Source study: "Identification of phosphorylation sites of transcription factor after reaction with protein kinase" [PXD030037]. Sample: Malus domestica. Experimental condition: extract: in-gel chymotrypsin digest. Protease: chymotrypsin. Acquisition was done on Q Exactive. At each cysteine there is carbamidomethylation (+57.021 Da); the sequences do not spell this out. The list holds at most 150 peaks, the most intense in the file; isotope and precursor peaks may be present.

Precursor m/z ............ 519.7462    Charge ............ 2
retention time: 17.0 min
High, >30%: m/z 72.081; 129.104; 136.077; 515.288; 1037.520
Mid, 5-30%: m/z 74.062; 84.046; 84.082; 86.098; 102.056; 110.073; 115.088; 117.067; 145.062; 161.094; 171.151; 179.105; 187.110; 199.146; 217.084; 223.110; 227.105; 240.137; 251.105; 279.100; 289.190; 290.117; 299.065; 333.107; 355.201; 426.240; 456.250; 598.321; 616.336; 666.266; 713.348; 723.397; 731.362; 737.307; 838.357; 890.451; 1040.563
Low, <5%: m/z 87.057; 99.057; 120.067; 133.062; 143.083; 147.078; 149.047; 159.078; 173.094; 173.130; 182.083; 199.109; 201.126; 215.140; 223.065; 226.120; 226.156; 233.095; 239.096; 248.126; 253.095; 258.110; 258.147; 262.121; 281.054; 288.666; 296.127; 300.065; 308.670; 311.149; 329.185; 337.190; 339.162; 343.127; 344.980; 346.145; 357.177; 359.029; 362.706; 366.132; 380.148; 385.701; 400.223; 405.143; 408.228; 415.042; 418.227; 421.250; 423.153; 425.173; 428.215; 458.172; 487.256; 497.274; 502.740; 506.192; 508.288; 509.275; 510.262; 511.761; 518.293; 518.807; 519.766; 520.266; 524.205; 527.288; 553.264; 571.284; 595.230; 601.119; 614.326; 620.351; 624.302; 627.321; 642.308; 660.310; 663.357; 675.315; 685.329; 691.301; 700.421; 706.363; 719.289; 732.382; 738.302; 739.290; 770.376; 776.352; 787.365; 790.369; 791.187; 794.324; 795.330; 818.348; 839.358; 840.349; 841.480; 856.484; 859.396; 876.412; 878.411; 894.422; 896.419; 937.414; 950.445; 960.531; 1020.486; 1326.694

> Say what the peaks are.
y2 +AA at 161.094 | y3 +K at 289.190 | y5 +PE at 515.288 | y5^2+ at 258.147 | y6 +T at 616.336 | y6^2+ at 308.670 | y7 +D at 731.362 | y8 +Y at 894.422 | b2 +GS at 145.062 | b4 +YD at 423.153 | b5 +T at 524.205 | y2-H2O at 143.083 | y4-H2O at 400.223 | y5-H2O at 497.274 | y6-H2O at 598.321 | y7-H2O at 713.348 | y7-H2O^2+ at 357.177 | y8-H2O at 876.412 | b3-H2O at 290.117 | b4-H2O at 405.143 | b5-H2O at 506.192 | a2 at 117.067 | int EKA at 329.185 | int PEK-H2O at 337.190 | int PEK at 355.201 | int SYD at 366.132 | int YDT at 380.148 | int PEKA at 426.240 | int TPEK at 456.250 | imm. T at 74.062 | imm. E-H2O at 84.046 | imm. K-NH3 at 84.082 | imm. E at 102.056 | imm. Y at 136.077

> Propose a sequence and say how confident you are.
GSYDTPEKAA (confident)

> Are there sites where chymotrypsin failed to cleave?
1 missed, following Y3.